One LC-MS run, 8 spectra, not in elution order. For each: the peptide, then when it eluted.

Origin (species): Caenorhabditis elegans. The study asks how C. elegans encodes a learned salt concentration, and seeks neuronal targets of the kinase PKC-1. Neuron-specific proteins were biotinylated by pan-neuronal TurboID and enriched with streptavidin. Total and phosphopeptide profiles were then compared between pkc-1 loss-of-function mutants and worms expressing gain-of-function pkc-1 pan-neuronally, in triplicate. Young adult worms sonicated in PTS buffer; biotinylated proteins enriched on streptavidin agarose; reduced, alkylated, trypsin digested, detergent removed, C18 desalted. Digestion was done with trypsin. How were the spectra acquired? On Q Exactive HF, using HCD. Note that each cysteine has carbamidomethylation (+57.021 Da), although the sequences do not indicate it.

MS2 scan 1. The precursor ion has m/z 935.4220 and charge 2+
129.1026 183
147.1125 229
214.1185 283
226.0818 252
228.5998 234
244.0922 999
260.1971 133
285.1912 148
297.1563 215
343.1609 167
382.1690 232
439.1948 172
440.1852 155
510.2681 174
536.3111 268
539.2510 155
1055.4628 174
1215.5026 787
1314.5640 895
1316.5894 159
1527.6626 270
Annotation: [(147.1125, "y(1)"), (260.1971, "y(2)"), (536.3111, "y(4)"), (1055.4628, "y(8)"), (1215.5026, "y(9)"), (1314.5640, "y(10)"), (1527.6626, "y(13)"), (244.0922, "b(2)"), (343.1609, "b(3)"), (129.1026, "y(1)-H2O"), (226.0818, "b(2)-H2O"), (382.1690, "b(4)-H2O"), (439.1948, "b(5)-H2O"), (440.1852, "b(5)-NH3"), (539.2510, "b(6)-NH3"), (214.1185, "internal-NV")]
ID: ENVGGVVCCTEEFELK
Match probability: 99%
Eluted at 104.8 min

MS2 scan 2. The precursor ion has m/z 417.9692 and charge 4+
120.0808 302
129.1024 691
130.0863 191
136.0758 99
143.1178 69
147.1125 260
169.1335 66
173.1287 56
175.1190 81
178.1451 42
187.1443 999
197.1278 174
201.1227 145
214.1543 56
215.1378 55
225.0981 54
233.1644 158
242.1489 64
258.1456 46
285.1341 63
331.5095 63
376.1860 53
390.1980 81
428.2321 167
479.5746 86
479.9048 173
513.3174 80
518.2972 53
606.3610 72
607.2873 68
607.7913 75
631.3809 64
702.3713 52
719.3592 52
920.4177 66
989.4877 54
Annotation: [(147.1125, "y(1)"), (390.1980, "y(3)"), (518.2972, "y(4)"), (631.3809, "y(5)"), (989.4877, "y(8)"), (376.1860, "y(9)+++"), (607.2873, "y(10)++"), (215.1378, "b(2)"), (129.1024, "y(1)-H2O"), (130.0863, "y(1)-NH3"), (258.1456, "y(2)-H2O"), (719.3592, "y(12)-NH3++"), (197.1278, "b(2)-H2O"), (187.1443, "a(2)"), (173.1287, "internal-LS-CO"), (201.1227, "internal-LS"), (214.1543, "internal-LQ-CO"), (225.0981, "internal-SH"), (242.1489, "internal-LQ"), (607.7913, "y(10)++ 13C")]
ID: TLQLSHDENLKNEK
Match probability: 99%
Eluted at 64.8 min

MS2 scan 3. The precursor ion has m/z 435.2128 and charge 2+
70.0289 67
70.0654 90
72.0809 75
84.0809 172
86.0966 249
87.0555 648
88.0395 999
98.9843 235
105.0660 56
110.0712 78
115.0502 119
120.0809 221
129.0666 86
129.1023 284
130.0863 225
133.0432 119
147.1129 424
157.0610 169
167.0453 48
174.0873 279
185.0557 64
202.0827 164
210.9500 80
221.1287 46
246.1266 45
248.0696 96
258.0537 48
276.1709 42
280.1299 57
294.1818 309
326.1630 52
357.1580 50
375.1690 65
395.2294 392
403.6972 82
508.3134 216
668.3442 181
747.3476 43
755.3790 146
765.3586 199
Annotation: [(147.1129, "y(1)"), (294.1818, "y(2)"), (395.2294, "y(3)"), (508.3134, "y(4)"), (668.3442, "y(5)"), (755.3790, "y(6)"), (202.0827, "b(2)"), (129.1023, "y(1)-H2O"), (130.0863, "y(1)-NH3"), (276.1709, "y(2)-H2O"), (326.1630, "y(5)-NH3++"), (185.0557, "b(2)-NH3"), (87.0555, "a(1)"), (174.0873, "a(2)"), (248.0696, "internal-SC"), (357.1580, "internal-CIT-H2O"), (375.1690, "internal-CIT"), (84.0809, "Imm-K-NH3"), (86.0966, "Imm-L/I"), (120.0809, "Imm-F"), (133.0432, "Imm-C(cam)")]
ID: NSCITFK
Match probability: 99%
Eluted at 69.6 min

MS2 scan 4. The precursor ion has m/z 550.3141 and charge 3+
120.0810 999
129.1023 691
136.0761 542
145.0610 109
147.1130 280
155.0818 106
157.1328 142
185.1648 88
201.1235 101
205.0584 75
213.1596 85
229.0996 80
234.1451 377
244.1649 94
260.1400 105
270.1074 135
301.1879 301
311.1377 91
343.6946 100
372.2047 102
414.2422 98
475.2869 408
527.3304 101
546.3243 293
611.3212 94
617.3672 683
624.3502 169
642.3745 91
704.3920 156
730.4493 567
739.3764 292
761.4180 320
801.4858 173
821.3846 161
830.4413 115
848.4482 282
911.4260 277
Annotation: [(147.1130, "y(1)"), (234.1451, "y(2)"), (475.2869, "y(5)"), (546.3243, "y(6)"), (704.3920, "y(8)"), (761.4180, "y(9)"), (848.4482, "y(10)"), (617.3672, "b(5)"), (730.4493, "b(6)"), (801.4858, "b(7)"), (129.1023, "y(1)-H2O"), (343.6946, "y(8)-H2O++"), (372.2047, "y(9)-H2O++"), (830.4413, "y(10)-H2O"), (145.0610, "internal-SG"), (120.0810, "Imm-F")]
ID: KFLIDLASGGTAAAVSK
Match probability: 99%
Eluted at 103.4 min

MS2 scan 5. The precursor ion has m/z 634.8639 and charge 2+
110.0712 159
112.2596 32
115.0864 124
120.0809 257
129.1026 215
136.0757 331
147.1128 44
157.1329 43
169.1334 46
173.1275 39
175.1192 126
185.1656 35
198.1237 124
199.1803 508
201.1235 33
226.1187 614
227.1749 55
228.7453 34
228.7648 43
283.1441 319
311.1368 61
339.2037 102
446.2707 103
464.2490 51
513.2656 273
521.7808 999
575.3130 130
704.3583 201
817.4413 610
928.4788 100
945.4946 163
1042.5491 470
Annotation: [(175.1192, "y(1)"), (446.2707, "y(4)"), (575.3130, "y(5)"), (704.3583, "y(6)"), (817.4413, "y(7)"), (945.4946, "y(8)"), (1042.5491, "y(9)"), (521.7808, "y(9)++"), (227.1749, "b(2)"), (928.4788, "y(8)-NH3"), (464.2490, "y(8)-H2O++"), (513.2656, "y(9)-NH3++"), (199.1803, "a(2)"), (173.1275, "internal-IS-CO"), (198.1237, "internal-PQ-CO"), (201.1235, "internal-IS"), (226.1187, "internal-PQ"), (339.2037, "internal-IPQ")]
ID: LIPQLEEAISR
Match probability: 99%
Eluted at 108.5 min

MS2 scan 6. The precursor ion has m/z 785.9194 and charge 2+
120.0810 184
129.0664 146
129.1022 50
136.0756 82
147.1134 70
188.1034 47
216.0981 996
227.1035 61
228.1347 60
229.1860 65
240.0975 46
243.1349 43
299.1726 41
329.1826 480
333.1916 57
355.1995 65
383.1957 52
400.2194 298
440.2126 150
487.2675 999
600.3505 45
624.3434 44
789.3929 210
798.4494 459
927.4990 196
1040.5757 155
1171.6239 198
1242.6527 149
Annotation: [(147.1134, "y(1)"), (333.1916, "y(2)"), (487.2675, "y(4)"), (600.3505, "y(5)"), (798.4494, "y(7)"), (927.4990, "y(8)"), (1040.5757, "y(9)"), (1171.6239, "y(10)"), (1242.6527, "y(11)"), (216.0981, "b(2)"), (329.1826, "b(3)"), (400.2194, "b(4)"), (129.1022, "y(1)-H2O"), (383.1957, "b(4)-NH3"), (188.1034, "a(2)"), (227.1035, "internal-EP"), (228.1347, "internal-NL"), (243.1349, "internal-LE"), (299.1726, "internal-NLA")]
ID: TNLAMLEPTLPGWK
Match probability: 99%
Eluted at 126.1 min

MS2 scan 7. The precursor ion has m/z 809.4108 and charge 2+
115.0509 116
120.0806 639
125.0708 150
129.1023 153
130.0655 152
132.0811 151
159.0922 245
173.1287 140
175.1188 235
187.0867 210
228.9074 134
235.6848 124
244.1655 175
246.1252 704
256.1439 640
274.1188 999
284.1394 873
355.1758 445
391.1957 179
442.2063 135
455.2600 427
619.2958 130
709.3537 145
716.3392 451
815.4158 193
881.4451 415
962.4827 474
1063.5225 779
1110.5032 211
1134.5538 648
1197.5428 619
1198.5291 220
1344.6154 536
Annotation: [(244.1655, "y(2)"), (455.2600, "y(4)"), (716.3392, "y(6)"), (815.4158, "y(7)"), (962.4827, "y(8)"), (1063.5225, "y(9)"), (1134.5538, "y(10)"), (709.3537, "y(12)++"), (129.1023, "y(1)-H2O"), (173.1287, "a(2)"), (355.1758, "internal-PWA"), (442.2063, "internal-SPWA"), (120.0806, "Imm-F"), (159.0922, "Imm-W")]
ID: LSPWATFVTCPNPK
Match probability: 99%
Eluted at 115.0 min

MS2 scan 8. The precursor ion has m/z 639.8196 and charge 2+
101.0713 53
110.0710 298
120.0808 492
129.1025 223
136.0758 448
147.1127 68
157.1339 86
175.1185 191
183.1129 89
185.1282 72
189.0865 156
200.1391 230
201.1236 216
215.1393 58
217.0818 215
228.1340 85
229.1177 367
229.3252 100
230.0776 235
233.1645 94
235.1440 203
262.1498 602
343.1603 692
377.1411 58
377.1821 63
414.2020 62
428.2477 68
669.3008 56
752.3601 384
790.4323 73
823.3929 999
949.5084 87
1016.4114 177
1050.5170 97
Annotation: [(175.1185, "y(1)"), (262.1498, "y(2)"), (752.3601, "y(6)"), (823.3929, "y(7)"), (1050.5170, "y(9)"), (229.1177, "b(2)"), (343.1603, "b(3)"), (201.1236, "a(2)"), (157.1339, "internal-IA-CO"), (185.1282, "internal-IA"), (200.1391, "internal-NI-CO"), (228.1340, "internal-NI"), (230.0776, "internal-DN"), (120.0808, "Imm-F")]
ID: IDNIALFDDSR
Match probability: 99%
Eluted at 102.2 min